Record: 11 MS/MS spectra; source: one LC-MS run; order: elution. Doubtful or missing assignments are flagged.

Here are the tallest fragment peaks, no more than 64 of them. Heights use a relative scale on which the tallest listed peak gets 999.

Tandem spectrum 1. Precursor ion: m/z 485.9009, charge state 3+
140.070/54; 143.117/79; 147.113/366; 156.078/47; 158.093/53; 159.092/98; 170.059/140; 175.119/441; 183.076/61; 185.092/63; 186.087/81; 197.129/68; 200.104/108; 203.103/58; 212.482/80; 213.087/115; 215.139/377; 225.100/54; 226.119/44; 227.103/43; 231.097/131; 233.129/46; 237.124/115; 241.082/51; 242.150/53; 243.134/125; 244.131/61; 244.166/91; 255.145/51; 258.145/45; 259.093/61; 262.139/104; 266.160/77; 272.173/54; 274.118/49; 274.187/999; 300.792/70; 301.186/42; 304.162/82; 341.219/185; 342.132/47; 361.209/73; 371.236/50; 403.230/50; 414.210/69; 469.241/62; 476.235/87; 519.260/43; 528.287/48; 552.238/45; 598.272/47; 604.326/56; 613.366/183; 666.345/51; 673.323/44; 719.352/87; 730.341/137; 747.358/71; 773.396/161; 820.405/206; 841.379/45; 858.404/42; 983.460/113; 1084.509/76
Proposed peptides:
#1 LEETYTN[Deamidated]KDVDK (prob. 0.99)
Mods: deamidation on N7
Calculated mass: 1454.6777 Da
Stretches of unproven order: L1-E2
Annotated peaks:
147.113: y1
262.139: y2
361.209: y3
476.235: y4
604.326: y5
719.352: y6
820.405: y7
983.460: y8
1084.509: y9
243.134: b2
244.131: y2-18
598.272: y10-18^2
215.139: a2

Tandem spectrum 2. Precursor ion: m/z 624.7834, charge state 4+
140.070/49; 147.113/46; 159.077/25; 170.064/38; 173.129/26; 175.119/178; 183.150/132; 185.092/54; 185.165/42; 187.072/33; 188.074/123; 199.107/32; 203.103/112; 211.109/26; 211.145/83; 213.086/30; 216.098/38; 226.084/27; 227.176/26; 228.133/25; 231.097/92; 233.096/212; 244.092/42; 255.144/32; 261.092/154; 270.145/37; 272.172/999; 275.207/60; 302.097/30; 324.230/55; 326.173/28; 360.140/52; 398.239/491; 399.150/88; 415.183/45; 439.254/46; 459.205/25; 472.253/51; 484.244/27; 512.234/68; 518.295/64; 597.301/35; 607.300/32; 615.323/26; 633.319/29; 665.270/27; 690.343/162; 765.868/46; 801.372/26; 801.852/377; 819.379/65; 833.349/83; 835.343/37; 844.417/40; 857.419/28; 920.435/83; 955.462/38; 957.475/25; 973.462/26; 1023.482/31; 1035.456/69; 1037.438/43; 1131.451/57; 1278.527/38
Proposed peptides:
#1 METEEVKEQINEDTEGDGGEKK with an M+1 precursor (prob. 0.90)
Mods: none
Calculated mass: 2494.1017 Da
Stretches of unproven order: M1-E2, T3-I10, N11-E12, G18-E20
Annotated peaks:
147.113: y1
275.207: y2
518.295: y5
633.319: y6
690.343: y7
819.379: y8
920.435: y9
1035.456: y10
1278.527: y12
261.092: b2
801.372: y8-18
1037.438: b19-18^2
233.096: a2

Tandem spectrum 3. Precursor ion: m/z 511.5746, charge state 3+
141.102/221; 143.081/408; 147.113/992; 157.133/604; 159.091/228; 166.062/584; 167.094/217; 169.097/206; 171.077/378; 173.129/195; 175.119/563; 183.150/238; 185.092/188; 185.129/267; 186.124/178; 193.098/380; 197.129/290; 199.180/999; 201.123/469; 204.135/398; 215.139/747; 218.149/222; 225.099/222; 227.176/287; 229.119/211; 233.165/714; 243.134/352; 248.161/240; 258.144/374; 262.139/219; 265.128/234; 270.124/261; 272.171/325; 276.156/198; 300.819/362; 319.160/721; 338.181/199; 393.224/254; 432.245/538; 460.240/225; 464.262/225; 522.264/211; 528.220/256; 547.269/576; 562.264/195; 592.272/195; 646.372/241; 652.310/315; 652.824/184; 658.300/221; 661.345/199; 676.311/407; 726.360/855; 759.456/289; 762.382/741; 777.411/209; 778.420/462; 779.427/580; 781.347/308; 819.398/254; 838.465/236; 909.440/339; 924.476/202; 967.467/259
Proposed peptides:
#1 VVH[Carbamidomethyl]AFDMEDLGDK (prob. 0.45)
#2 [Carbamidomethyl]-VVHAFDMEDLGDK (prob. 0.30)
Too few site-determining ions to place the modification firmly.
Annotated peaks for the first candidate:
147.113: y1
262.139: y2
319.160: y3
432.245: y4
547.269: y5
676.311: y6
393.224: b3
464.262: b4
726.360: b6
658.300: y6-18
528.220: internal H[Carbamidomethyl]AFD

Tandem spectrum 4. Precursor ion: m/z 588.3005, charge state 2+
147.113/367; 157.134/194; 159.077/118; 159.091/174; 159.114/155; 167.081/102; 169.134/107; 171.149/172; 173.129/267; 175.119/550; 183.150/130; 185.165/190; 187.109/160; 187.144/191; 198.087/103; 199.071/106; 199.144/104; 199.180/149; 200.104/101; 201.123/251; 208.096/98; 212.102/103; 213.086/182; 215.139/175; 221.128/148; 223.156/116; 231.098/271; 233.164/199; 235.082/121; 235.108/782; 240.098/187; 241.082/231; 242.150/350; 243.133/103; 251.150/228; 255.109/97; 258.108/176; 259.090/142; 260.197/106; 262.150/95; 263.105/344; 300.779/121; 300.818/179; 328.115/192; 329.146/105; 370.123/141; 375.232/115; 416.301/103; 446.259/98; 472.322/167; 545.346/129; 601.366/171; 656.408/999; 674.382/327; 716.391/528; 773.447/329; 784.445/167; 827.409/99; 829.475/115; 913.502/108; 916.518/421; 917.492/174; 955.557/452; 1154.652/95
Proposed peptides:
#1 EESLDEALLR with an M+1 precursor (prob. 0.99)
Mods: none
Calculated mass: 1173.5877 Da
Stretches of unproven order: A7-L9
Annotated peaks:
175.119: y1
472.322: y4
601.366: y5
716.391: y6
829.475: y7
259.090: b2
241.082: b2-18
328.115: b3-18
231.098: a2

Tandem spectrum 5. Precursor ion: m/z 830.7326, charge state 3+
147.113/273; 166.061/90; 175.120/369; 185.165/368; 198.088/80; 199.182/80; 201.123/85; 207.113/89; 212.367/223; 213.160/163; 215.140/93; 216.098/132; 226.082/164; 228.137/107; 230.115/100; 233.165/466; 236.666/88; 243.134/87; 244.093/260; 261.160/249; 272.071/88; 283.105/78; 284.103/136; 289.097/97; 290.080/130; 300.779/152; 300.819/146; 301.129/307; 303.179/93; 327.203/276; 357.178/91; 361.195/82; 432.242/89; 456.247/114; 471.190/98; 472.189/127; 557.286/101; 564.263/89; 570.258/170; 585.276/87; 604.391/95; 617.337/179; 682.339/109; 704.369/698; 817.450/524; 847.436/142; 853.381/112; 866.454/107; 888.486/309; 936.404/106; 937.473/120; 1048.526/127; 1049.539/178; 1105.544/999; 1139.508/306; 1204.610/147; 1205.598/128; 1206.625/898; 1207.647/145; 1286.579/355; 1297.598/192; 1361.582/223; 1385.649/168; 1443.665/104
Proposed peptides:
#1 FLH[Carbamidomethyl]DPDATQGFVGC[Carbamidomethyl]ALSSNIQR (prob. 0.65)
Annotated peaks:
175.120: y1
303.179: y2
617.337: y5
704.369: y6
817.450: y7
888.486: y8
1048.526: y9
1105.544: y10
1204.610: y11
261.160: b2
570.258: b4
853.381: b7
1139.508: b10
1286.579: b11
1385.649: b12
233.165: a2
201.123: internal LS
230.115: internal TQ
289.097: internal GC[Carbamidomethyl]A

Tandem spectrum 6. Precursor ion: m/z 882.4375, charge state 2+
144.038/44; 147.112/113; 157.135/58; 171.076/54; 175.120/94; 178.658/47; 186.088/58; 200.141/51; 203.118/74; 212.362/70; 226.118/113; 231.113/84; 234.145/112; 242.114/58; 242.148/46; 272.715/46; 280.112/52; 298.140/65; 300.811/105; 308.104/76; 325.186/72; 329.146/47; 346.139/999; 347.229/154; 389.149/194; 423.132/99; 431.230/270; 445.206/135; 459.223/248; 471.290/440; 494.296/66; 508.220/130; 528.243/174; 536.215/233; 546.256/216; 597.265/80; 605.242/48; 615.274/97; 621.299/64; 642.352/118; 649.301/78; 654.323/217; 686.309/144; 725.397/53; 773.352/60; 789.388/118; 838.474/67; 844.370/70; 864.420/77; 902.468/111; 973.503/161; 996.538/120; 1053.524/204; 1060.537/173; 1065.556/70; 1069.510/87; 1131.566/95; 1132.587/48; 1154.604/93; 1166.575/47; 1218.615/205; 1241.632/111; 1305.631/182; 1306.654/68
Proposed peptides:
#1 [Delta:H(2)C(2)]-FGDLSSASAIM[Oxidation]GNPQVK (prob. 0.85)
Mods: an acetaldehyde adduct on the N-terminus and oxidation on M11
Calculated mass: 1762.8560 Da
Stretches of unproven order: F1-G2, G12-N13, P14-V16
Annotated peaks:
147.112: y1
471.290: y4
642.352: y6
789.388: y7
902.468: y8
973.503: y9
1060.537: y10
1131.566: y11
1218.615: y12
1305.631: y13
231.113: b2
346.139: b3
459.223: b4
546.256: b5
838.474: y8-64
996.538: y10-64
1154.604: y12-64
528.243: b5-18
615.274: b6-18
686.309: b7-18
773.352: b8-18
844.370: b9-18
203.118: a2
226.118: internal PQ
325.186: internal PQV

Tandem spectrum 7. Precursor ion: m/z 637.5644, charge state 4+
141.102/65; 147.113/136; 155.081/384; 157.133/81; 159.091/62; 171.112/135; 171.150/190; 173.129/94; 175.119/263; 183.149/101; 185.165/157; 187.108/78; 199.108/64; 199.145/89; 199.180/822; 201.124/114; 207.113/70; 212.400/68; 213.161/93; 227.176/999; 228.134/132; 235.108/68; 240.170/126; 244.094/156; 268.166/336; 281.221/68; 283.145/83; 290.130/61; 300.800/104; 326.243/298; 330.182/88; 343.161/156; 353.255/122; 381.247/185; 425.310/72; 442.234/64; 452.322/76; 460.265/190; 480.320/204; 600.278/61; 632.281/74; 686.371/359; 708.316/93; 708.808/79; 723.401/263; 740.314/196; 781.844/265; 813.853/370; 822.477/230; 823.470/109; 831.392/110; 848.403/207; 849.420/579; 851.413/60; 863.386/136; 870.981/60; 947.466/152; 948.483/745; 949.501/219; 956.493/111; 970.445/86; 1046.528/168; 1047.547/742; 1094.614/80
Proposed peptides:
#1 GPLLVQDVVFTDEM[Oxidation]AH[Carbamidomethyl]FDRER (prob. 0.65)
#2 GPLLVQDVVFTDE[Carbamidomethyl]M[Oxidation]AHFDRER (prob. 0.05)
Too few site-determining ions to place the modification firmly.
Annotated peaks for the first candidate:
175.119: y1
460.265: y3
632.281: y9^2
740.314: y11^2
813.853: y12^2
863.386: y13^2
970.445: y15^2
155.081: b2
268.166: b3
381.247: b4
480.320: b5
723.401: b7
822.477: b8
600.278: y9-64^2
708.316: y11-64^2
831.392: y13-64^2
240.170: a3
353.255: a4
452.322: a5
326.243: internal LLV
343.161: internal VQD
442.234: internal VQDV

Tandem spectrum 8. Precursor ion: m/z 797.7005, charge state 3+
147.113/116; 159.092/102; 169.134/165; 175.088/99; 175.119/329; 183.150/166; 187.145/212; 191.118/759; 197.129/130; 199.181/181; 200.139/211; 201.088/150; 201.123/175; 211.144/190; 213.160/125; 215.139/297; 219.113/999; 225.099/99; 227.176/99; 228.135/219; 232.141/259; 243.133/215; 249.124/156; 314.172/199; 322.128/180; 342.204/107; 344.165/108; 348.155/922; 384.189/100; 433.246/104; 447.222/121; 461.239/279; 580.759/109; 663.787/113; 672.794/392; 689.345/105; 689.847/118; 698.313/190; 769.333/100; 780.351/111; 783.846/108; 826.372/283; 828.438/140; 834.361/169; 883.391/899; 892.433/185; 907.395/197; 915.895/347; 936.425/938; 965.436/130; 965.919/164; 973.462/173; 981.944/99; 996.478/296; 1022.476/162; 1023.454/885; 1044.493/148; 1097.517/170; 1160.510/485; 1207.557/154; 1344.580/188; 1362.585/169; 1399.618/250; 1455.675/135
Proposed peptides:
#1 AGSNVMQTFTFYASEDKLEN[Ammonia-loss]R (prob. 0.35)
Annotated peaks:
175.119: y1
973.462: y8
1044.493: y9
1207.557: y10
1455.675: y12
981.944: y16^2
936.425: b9
249.124: y4-17^2
1022.476: y17-18^2

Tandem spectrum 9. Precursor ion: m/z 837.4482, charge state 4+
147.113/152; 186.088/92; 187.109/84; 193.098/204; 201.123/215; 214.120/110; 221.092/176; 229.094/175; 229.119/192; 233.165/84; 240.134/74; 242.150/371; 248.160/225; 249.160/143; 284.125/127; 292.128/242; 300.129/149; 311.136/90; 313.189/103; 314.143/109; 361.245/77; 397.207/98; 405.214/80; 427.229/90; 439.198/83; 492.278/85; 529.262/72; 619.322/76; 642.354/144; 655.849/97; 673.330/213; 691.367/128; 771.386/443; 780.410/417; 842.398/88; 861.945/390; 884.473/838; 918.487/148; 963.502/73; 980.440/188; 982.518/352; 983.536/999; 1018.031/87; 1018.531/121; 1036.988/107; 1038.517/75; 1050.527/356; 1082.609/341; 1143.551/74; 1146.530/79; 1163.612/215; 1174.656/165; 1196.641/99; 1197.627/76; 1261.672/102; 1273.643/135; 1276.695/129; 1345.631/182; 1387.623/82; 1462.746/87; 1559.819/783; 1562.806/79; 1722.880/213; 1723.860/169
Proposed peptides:
#1 KEVGDIEIVVNNAGAIYPADLLSTKDEEITK with an M+2 precursor (prob. 0.99)
Mods: none
Calculated mass: 3343.7399 Da
Stretches of unproven order: K1-D5, G14-A15, A19-D20, T24-D26
Annotated peaks:
147.113: y1
248.160: y2
361.245: y3
619.322: y5
963.502: y8
1050.527: y9
1163.612: y10
1276.695: y11
1462.746: y13
1559.819: y14
780.410: y14^2
1722.880: y15
861.945: y15^2
918.487: y16^2
982.518: y18^2
1018.031: y19^2
529.262: b5
642.354: b6
771.386: b7
884.473: b8
983.536: b9
492.278: b9^2
1082.609: b10
1196.641: b11
655.849: b12^2
691.367: b13^2
240.134: b2-18
397.207: b4-17
186.088: internal NA
201.123: internal LS
214.120: internal VN
229.094: internal NN
229.119: internal EV
242.150: internal GAI
284.125: internal PAD
300.129: internal NNA
313.189: internal VVN
405.214: internal GAIY
427.229: internal VVNN
1018.531: y19^2 iso1

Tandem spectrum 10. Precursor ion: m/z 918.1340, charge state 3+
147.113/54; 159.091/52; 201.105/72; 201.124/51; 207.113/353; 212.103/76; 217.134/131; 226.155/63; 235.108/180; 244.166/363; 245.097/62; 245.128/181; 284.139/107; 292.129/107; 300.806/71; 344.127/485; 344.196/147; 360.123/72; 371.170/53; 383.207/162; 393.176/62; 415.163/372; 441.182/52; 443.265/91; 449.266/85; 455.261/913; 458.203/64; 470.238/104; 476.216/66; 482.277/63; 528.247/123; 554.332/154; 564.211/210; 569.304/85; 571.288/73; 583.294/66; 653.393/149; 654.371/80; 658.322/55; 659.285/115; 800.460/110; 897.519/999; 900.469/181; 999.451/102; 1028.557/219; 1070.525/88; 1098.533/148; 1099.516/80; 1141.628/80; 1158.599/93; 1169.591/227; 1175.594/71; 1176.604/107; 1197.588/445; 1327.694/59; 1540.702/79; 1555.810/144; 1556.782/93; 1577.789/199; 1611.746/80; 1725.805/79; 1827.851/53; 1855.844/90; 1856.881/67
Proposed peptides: none found

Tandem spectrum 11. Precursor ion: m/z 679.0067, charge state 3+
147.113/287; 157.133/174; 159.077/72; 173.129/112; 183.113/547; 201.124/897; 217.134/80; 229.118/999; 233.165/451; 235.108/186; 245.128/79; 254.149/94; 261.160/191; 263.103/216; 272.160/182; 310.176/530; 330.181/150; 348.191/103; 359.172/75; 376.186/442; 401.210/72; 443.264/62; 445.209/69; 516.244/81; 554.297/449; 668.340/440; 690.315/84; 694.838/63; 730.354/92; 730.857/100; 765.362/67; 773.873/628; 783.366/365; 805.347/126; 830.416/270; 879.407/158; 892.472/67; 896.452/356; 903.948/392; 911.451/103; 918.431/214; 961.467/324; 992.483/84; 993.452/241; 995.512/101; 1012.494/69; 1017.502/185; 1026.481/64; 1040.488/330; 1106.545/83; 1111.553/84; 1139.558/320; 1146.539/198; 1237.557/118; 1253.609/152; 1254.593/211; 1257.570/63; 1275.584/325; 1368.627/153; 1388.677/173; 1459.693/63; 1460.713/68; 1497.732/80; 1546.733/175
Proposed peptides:
#1 LDFLSALEEVIDNPFYK, carrying a sodium ion in place of a proton (+21.982 Da) at an undetermined site (prob. 0.90)
Annotated peaks:
147.113: y1
310.176: y2
554.297: y4
668.340: y5
783.366: y6
896.452: y7
995.512: y8
1275.584: y10
1388.677: y11
694.838: y11^2
1459.693: y12
730.354: y12^2
1546.733: y13
773.873: y13^2
830.416: y14^2
903.948: y15^2
961.467: y16^2
229.118: b2
376.186: b3
911.451: b8
1040.488: b9
1139.558: b10
765.362: y6-18
1106.545: y9-18
1257.570: y10-18
201.124: a2
348.191: a3
1012.494: a9
159.077: internal SA
217.134: internal PF-28
233.165: internal FL-28
235.108: internal DF-28
245.128: internal PF
254.149: internal LSA-18
261.160: internal FL
263.103: internal DF
272.160: internal LSA
359.172: internal NPF
730.857: y12^2 iso1

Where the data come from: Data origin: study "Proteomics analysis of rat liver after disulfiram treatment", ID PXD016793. The sample under study is from Rattus norvegicus. The sample: strain: Sprague-Dawley; material: liver; treatment: disulfiram; dose: 100 mg/kg body weight; medium: standard diet; time: 12 weeks. enzyme=trypsin. Fragment spectra were generated by HCD and measured on Q Exactive.